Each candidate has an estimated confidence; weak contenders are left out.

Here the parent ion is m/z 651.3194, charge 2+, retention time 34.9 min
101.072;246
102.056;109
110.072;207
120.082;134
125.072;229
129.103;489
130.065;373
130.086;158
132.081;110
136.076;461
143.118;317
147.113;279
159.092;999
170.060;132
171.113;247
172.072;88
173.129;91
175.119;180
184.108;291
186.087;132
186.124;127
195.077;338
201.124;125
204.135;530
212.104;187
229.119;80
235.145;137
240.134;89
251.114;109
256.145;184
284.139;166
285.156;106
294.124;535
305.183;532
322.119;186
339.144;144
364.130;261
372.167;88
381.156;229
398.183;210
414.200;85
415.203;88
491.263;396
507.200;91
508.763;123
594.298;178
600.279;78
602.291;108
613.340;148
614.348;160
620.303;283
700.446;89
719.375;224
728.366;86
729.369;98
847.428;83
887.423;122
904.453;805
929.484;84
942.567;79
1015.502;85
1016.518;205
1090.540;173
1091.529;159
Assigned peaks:
y(1) +K 147.113
y(2) +G 204.135
y(3) +T 305.183
y(4) +W 491.263
y(5) +E 620.303
y(6) +V 719.375
y(7) +Q 847.428
y(8) +G 904.453
y(9) +W 1090.540
y(10)^2+ +P 594.298
b(2) +NP 212.104
b(3) +W 398.183
y(1)-H2O 129.103
y(1)-NH3 130.086
y(2)-H2O 186.124
y(5)-H2O 602.291
y(8)-NH3 887.423
b(2)-NH3 195.077
b(3)-NH3 381.156
a(2) 184.108
internal-GQ 186.087
internal-VE-CO 201.124
internal-VE 229.119
internal-PW-CO 256.145
internal-PW 284.139
internal-GQV 285.156
internal-WGQ 372.167
internal-GQVE 414.200
immonium Q 101.072
immonium E 102.056
immonium W 159.092
Interpretation: NPWGQVEWTGK [99%]
Modified residues: none | Chemical formula: C60H84N16O17 | Explained intensity: 59% | Cleavages seen: 10 of 10 | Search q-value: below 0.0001 | Precursor neutral mass: 1300.624 Da

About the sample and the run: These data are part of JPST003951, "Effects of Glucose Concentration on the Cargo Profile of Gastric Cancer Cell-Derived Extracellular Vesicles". Source species: Mus musculus. The sample: strain: GAN-KP gastric cancer cells; material: extracellular vesicles from conditioned medium. Proteins were cut into peptides with trypsin. The instrument in this experiment was Q Exactive.